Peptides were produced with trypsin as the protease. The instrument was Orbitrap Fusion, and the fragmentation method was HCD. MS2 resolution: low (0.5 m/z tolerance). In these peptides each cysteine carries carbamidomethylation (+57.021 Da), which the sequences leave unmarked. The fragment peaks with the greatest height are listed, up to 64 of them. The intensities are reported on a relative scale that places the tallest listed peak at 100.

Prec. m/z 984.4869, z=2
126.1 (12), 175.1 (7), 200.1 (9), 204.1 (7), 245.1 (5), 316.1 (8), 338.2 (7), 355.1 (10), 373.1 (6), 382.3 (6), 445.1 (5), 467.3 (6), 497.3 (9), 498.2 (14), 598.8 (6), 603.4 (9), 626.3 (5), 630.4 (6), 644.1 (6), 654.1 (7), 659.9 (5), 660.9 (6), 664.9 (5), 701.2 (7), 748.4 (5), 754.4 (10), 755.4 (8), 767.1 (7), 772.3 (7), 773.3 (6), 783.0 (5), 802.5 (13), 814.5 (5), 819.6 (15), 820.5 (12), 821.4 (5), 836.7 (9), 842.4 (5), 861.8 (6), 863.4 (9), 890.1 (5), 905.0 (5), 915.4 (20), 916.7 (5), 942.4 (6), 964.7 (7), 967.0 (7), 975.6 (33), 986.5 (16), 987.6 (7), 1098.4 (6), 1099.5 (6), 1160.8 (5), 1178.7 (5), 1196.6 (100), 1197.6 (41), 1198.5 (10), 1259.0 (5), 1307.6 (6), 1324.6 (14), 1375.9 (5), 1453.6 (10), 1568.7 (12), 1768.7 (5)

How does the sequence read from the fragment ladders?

Precursor (2+) at m/z 984.4869: neutral mass 1966.959 Da.

The y ions, taken from the C-terminus, build up from water plus a proton (19.018):
y1 175.1: +156.1 = R
y2 338.2: +163.1 = Y
y3 467.3: +129.1 = E
y4 630.4: +163.1 = Y
y5 701.2: +70.8 = A
y6 802.5: +101.3 = T
y7 915.4: +112.9 = L/I
y8 986.5: +71.1 = A
y10 1196.6: +210.1 = a gap (could be L/I + P, in either order)
y11 1324.6: +128.0 = K/Q
y12 1453.6: +129.0 = E
y13 1568.7: +115.1 = D
y15 1768.7: +200.0 = a gap (could be A + E, or L/I + S, or T + V, in either order)
What is left from the last y ion to MH+: 199.3 = a gap (could be A + K/Q, in either order)

b ladder (N-terminus first), start = proton (1.007):
b2 200.1: +199.1 = a gap (could be A + K/Q, in either order)
b? 644.1: +444.0 = a gap of unknown composition
b? 772.3: +128.2 = K/Q

Sequence with mass gaps: <199.1><200.0>DE(K/Q)<210.1>ALTAYEYR. Each L may be isoleucine.

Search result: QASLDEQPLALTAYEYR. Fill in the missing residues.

QA weighs 199.096, for the gap of 199.1.
SL weighs 200.116, for the gap of 200.0.
PL weighs 210.137, for the gap of 210.1.
Whole peptide: calculated 1966.964 Da, measured 1966.959.

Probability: 99%
What each peak is: 175.1: y1 +R, 338.2: y2 +Y, 467.3: y3 +E, 630.4: y4 +Y, 701.2: y5 +A, 802.5: y6 +T, 915.4: y7 +L, 986.5: y8 +A, 1196.6: y10 +PL, 598.8: y10²⁺, 1324.6: y11 +Q, 1453.6: y12 +E, 1568.7: y13 +D, 1768.7: y15 +SL, 200.1: b2 +QA, 644.1: b6, 772.3: b7 +Q, 1178.7: y10-H2O, 1307.6: y11-NH3, 382.3: b4-H2O, 497.3: b5-H2O, 498.2: b5-NH3, 626.3: b6-H2O, 754.4: b7-H2O, 975.6: p-H2O²⁺, 987.6: y8 13C, 1197.6: y10 13C